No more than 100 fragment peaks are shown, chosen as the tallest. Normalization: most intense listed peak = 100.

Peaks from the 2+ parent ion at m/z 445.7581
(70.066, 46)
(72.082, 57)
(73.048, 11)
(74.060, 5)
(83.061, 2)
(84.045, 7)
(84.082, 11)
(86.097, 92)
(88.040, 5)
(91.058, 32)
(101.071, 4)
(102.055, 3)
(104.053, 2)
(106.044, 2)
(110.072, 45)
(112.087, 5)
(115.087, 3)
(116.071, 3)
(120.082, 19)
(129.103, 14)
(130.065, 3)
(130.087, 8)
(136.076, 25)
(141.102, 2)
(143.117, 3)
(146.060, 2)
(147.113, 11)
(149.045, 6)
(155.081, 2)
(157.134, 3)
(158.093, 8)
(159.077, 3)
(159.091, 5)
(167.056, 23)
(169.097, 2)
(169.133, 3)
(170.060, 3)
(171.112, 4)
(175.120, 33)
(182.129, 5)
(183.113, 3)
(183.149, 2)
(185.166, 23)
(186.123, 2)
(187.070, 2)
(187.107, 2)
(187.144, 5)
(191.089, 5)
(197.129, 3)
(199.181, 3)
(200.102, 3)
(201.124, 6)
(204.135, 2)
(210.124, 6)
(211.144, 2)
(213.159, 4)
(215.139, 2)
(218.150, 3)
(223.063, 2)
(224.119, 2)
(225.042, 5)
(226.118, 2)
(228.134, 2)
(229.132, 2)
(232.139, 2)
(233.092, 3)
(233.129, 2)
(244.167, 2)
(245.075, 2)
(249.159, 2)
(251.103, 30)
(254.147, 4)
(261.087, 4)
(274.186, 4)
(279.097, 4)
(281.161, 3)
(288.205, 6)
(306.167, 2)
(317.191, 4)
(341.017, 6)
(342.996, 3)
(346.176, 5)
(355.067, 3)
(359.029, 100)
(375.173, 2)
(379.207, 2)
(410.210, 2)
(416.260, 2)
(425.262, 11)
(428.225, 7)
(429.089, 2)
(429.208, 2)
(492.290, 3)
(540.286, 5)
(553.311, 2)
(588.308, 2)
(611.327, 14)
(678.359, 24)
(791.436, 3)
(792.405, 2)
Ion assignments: [(72.082, "imm V"), (84.045, "imm E-H2O"), (86.097, "imm L/I"), (102.055, "imm E"), (112.087, "imm R-NH3"), (120.082, "imm F"), (158.093, "y1-NH3"), (175.120, "y1"), (185.166, "a2"), (213.159, "b2"), (232.139, "y2"), (379.207, "y3"), (492.290, "y4"), (678.359, "y6"), (791.436, "y7")]
Hits: {"VLGEIFGR": "confident, 98%"}
Modified residues: none
Elemental formula: C41H67N11O11
Calculated monoisotopic mass: 889.5022 Da
Error: -0.6 ppm
Explained intensity: 32%
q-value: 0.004
Organism: Streptomyces rimosus

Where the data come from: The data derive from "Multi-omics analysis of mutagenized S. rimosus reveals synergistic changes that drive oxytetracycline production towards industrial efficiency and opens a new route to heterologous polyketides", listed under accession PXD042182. The sample derives from Streptomyces rimosus subsp. rimosus. Conditions of this sample: material: cells. Digested with trypsin. Data acquired on Q Exactive HF. The peak lists were processed by MaxQuant, which moves fragments of known charge to their 1+ m/z.